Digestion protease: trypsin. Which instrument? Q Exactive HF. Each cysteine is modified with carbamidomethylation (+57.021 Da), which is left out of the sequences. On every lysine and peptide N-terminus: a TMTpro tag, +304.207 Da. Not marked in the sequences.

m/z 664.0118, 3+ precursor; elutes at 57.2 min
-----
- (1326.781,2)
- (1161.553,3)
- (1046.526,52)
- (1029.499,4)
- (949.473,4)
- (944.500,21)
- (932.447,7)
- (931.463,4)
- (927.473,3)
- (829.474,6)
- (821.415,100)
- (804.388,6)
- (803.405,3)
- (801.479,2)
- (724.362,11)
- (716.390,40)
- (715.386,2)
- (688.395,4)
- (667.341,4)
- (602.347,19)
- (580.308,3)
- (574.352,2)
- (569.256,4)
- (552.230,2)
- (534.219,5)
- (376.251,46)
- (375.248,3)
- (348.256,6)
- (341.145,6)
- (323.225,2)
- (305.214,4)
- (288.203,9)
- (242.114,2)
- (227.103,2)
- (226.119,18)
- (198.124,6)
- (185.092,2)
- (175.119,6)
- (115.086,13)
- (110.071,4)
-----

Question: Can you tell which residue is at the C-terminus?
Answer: The residue is arginine (R).

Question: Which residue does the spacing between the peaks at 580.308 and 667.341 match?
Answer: Difference 87.033, in line with serine (S) (residue mass 87.032).

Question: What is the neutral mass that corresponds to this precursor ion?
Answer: First m/z − 1.00728, then × 3: 1989.014 Da.

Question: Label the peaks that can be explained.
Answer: 175.119 (y1), 198.124 (int PQ-28), 226.119 (int PQ), 227.103 (int PE), 242.114 (int PGS), 288.203 (y2), 305.214 (intact tag), 341.145 (int PEN), 348.256 (a1), 376.251 (b1), 534.219 (int PGSYE), 569.256 (int PENID), 574.352 (a3), 580.308 (y4), 602.347 (b3), 667.341 (y5), 688.395 (a4), 716.390 (b4), 724.362 (y6), 801.479 (a5), 803.405 (y7-18), 804.388 (y7-17), 821.415 (y7), 829.474 (b5), 927.473 (b6-17), 931.463 (y8-18), 932.447 (y8-17), 944.500 (b6), 949.473 (y8), 1029.499 (y9-17), 1046.526 (y9), 1161.553 (y10)

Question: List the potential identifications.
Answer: APENIDPQPGSYEIR
Chance of being right: 0.99
Next best: -

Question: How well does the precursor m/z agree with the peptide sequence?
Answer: m/z calculated: 664.0115. Resulting error: +0.4 ppm.

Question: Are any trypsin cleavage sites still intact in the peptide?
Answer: Zero.

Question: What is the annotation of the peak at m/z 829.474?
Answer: The peak at m/z 829.474 is assigned to b5, which represents the first 5 residues (APENI), charge 1+.

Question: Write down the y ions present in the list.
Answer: y1, y2, y4, y5, y6, y7, y8, y9 and y10.